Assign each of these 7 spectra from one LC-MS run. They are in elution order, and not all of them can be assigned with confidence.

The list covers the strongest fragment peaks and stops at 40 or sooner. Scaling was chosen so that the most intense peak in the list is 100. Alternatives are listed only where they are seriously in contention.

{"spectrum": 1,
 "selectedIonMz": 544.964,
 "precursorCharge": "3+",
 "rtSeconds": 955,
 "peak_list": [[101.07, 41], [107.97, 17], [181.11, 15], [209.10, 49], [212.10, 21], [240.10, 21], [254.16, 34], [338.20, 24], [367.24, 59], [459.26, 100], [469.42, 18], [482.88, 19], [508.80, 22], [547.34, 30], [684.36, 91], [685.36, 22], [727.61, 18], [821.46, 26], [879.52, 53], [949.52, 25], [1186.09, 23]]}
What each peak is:
459.26 → y4+
684.36 → y6+
367.24 → b3+
101.07 → immonium Q
254.16 → b2+
547.34 → b5-H2O+
821.46 → b7+
949.52 → b8+
338.20 → b6-H2O++
Candidate sequences:
1) RPLPTQQQPQPSQK - 80%

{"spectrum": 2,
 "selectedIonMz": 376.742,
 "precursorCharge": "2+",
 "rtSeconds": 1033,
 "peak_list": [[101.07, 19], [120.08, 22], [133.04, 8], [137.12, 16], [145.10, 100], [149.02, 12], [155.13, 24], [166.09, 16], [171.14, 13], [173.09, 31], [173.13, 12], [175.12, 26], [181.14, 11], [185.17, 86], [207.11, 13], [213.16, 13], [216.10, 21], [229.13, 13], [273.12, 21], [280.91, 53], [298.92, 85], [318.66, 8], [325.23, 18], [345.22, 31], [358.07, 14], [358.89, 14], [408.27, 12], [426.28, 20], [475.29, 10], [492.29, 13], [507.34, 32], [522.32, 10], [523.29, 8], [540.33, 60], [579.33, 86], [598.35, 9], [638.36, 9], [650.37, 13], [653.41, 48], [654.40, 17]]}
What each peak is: none
Candidate sequences: no confident match

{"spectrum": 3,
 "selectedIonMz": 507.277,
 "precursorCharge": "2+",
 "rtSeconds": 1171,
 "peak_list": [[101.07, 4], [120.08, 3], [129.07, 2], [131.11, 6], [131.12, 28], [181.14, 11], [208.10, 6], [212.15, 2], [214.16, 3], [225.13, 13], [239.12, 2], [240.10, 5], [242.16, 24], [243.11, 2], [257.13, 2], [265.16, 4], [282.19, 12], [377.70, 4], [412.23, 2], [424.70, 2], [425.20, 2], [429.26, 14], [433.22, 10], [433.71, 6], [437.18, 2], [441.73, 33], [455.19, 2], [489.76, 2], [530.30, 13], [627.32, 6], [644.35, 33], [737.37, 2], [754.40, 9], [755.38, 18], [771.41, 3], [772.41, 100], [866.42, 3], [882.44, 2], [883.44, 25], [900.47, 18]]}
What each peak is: none
Candidate sequences: not identified

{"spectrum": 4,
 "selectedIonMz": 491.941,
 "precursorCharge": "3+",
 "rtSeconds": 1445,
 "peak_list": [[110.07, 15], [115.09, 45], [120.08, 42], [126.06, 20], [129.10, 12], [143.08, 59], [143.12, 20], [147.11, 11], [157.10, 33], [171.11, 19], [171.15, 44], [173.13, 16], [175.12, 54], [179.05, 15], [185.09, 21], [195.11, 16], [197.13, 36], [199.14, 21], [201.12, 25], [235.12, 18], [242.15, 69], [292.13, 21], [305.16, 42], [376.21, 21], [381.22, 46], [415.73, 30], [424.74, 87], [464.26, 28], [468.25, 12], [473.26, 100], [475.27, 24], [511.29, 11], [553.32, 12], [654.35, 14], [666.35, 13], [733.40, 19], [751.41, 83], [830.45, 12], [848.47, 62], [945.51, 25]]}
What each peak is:
473.26 → y9++
424.74 → y8++
751.41 → y7+
242.15 → b3+
848.47 → y8+
143.08 → b2+
381.22 → y3+
115.09 → a2+
171.15 → int. VV-CO
157.10 → int. SP-CO
415.73 → y8-H2O++
464.26 → y9-H2O++
945.51 → y9+
201.12 → int. VT
199.14 → int. VV
185.09 → int. SP
376.21 → y7++
143.12 → int. AV-CO
171.11 → int. AV
733.40 → y7-H2O+
235.12 → int. PH
173.13 → int. VT-CO
195.11 → int. PP
110.07 → immonium H
654.35 → y6+
129.10 → y1-H2O+
468.25 → int. PPTTA
830.45 → y8-H2O+
553.32 → y5+
147.11 → y1+
511.29 → b6-H2O+
Candidate sequences:
1) AAVVTSPPPTTAPHK - 99%

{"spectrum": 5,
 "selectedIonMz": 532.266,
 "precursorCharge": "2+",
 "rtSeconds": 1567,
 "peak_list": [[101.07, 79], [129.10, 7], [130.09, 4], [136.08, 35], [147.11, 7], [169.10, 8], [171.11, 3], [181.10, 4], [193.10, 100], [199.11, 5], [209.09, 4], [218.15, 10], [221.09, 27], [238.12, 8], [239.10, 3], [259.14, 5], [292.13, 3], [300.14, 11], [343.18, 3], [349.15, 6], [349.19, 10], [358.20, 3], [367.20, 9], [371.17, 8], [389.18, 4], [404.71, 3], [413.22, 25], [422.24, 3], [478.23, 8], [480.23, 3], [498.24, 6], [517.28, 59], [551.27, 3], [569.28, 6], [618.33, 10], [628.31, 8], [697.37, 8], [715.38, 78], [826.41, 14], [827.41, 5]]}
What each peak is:
193.10 → a2+
101.07 → immonium Q
715.38 → y7+
517.28 → y5+
136.08 → immonium Y
221.09 → b2+
413.22 → y8-H2O++
826.41 → y8-NH3+
300.14 → int. PAM
218.15 → y2+
618.33 → y6+
349.19 → y3+
367.20 → int. PTPA
371.17 → int. PAMA
697.37 → y7-H2O+
169.10 → int. PA
147.11 → y1+
129.10 → y1-H2O+
498.24 → int. PTPAM
569.28 → int. PTPAMA
349.15 → b3+
199.11 → int. PT
259.14 → y5++
389.18 → int. YQP
181.10 → int. PT-H2O
130.09 → y1-NH3+
292.13 → int. YQ
171.11 → int. PT-CO
358.20 → y7++
Candidate sequences:
1) GYQPTPAMAK - 99%

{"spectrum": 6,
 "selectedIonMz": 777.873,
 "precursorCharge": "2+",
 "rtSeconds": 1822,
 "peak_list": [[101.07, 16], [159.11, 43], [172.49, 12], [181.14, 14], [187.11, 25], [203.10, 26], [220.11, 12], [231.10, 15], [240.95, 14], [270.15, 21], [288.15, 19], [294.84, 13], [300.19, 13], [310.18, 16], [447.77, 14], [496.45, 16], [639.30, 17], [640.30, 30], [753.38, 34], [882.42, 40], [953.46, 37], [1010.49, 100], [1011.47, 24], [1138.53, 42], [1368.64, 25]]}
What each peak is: none
Candidate sequences: no peptide assigned

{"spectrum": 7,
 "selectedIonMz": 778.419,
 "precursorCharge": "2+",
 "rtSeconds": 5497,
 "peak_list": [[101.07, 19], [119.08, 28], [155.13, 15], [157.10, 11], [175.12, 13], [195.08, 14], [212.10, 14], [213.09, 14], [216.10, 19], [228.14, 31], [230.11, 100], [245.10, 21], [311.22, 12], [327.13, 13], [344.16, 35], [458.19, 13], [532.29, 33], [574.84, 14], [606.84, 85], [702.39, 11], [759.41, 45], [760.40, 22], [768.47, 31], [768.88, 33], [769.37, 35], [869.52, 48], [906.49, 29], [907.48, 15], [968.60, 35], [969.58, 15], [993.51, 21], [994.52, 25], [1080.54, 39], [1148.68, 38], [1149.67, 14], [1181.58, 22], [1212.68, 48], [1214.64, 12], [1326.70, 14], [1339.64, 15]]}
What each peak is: none
Candidate sequences: not identified

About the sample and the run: The biological source of the sample is Homo sapiens. Gastric cancer cell lysates mixed with a heavy SILAC-labelled reference proteome, digested, peptides fractionated, and fractions analysed by LC-MS/MS on a Q Exactive. Sample details: strain: MKN-74; material: cells; health: stomach cancer; fraction: fraction 7. Digestion was done with trypsin. Acquisition details: instrument Q Exactive, fragmentation HCD.